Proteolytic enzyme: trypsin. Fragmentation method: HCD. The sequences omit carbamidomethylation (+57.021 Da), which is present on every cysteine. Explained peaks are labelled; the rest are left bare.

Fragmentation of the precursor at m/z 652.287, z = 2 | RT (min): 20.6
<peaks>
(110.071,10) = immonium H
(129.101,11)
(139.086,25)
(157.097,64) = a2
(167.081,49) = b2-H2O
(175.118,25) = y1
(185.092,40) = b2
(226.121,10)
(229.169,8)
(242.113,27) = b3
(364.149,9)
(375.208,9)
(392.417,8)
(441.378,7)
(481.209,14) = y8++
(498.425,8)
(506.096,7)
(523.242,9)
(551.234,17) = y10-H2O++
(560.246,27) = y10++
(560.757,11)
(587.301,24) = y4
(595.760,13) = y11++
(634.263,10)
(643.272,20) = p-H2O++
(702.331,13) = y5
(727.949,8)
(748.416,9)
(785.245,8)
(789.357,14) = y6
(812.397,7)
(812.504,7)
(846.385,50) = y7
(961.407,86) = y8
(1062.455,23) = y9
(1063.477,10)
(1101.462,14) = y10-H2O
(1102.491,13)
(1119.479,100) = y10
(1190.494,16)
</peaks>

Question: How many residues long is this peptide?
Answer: A total of 12 residues.

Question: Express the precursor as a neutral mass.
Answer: The calculation (m/z − 1.00728) × 2 returns 1302.559 Da.

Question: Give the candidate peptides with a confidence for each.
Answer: (ac)-AAGTDGSDFQHR (99%)